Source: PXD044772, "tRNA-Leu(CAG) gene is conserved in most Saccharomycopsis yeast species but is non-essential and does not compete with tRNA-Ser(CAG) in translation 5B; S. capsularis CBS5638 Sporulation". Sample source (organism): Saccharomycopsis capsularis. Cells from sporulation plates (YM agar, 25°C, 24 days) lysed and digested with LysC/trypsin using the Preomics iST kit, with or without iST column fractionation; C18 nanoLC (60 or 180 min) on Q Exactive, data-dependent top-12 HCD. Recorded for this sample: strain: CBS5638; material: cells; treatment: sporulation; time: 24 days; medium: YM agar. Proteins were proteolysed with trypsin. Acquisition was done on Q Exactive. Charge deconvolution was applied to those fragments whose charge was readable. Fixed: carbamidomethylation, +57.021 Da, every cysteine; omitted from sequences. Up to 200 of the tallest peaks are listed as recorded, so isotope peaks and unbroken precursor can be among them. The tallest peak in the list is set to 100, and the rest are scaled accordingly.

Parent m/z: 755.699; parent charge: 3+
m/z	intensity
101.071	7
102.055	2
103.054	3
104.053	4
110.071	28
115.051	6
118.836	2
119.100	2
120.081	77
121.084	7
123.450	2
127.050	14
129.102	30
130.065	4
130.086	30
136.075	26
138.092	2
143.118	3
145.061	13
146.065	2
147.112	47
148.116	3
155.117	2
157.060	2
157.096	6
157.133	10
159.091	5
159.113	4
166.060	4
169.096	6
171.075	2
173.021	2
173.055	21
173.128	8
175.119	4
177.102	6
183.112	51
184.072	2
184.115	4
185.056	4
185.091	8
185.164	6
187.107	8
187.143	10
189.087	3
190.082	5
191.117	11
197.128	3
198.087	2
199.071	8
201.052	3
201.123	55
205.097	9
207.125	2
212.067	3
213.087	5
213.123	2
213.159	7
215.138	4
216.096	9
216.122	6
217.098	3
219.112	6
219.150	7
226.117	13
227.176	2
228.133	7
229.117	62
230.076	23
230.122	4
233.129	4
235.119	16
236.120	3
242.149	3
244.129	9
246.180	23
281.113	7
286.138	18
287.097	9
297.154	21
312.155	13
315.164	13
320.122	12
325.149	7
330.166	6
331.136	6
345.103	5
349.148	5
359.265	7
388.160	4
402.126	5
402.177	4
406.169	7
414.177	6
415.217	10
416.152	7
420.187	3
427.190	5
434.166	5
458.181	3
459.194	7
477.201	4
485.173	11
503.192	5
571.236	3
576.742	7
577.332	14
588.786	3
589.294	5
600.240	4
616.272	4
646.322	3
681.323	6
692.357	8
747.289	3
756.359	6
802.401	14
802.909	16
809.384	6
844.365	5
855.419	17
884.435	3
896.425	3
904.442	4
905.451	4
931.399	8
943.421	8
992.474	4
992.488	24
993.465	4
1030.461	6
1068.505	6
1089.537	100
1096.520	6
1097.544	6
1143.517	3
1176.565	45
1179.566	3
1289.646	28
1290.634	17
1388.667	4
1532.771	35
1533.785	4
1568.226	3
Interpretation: LDGGN[Deamidated]GFAGSVISPHYDSMLVK
Reliability: probable, 95%
Modified residues: deamidation on N5 | Formula: C100H153N25O33S | Share of listed intensity explained: 68% | Bonds covered: 15 of 21 | Protein: Pyruvate carboxylase (DASC09_051060, A0AAV5QSU1) | Position in protein: 393-414 | Measured neutral mass: 2264.075 Da
Fragment assignments:
| m/z | ion |
|---|---|
| 104.053 | imm(M) |
| 110.071 | imm(H) |
| 115.051 | int GG |
| 120.081 | imm(F) |
| 121.084 | imm(F) 13C |
| 127.050 | int GS-H2O |
| 129.102 | y1-H2O |
| 130.086 | y1-NH3 |
| 136.075 | imm(Y) |
| 145.061 | int GS |
| 146.065 | int GS 13C |
| 147.112 | y1 |
| 148.116 | y1 13C |
| 157.096 | int SP-CO |
| 159.113 | int SV-CO |
| 169.096 | int SV-H2O |
| 173.055 | int DG |
| 177.102 | int GF-CO |
| 185.091 | int SP |
| 185.164 | int VI-CO |
| 187.107 | int SV |
| 191.117 | int FA-CO |
| 198.087 | int AGS-H2O |
| 201.123 | a2 |
| 205.097 | int GF |
| 207.125 | int PH-CO |
| 213.159 | int VI |
| 216.096 | int AGS |
| 217.098 | int AGS 13C |
| 219.112 | int FA |
| 226.117 | int GSV-H2O |
| 229.117 | b2 |
| 230.076 | int DGG |
| 230.122 | b2 13C |
| 235.119 | int PH |
| 236.120 | int PH 13C |
| 244.129 | int GSV |
| 246.180 | y2 |
| 286.138 | b3 |
| 287.097 | int GGN[Deamidated]G |
| 315.164 | int AGSV |
| 320.122 | int N[Deamidated]GF |
| 325.149 | b4-H2O |
| 345.103 | int DGGN[Deamidated] |
| 359.265 | y3 |
| 416.152 | int HYD |
| 458.181 | b5 |
| 577.332 | y5 |
| 588.786 | y10 2+ |
| 600.240 | int PHYDS |
| 692.357 | y6 |
| 802.401 | y15 2+ |
| 802.909 | y15 2+ 13C |
| 855.419 | y7 |
| 904.442 | y17 2+ |
| 992.488 | y8 |
| 1089.537 | b12 |
| 1176.565 | b13 |
| 1289.646 | y11 |
| 1532.771 | y14 |
| 1533.785 | y14 13C |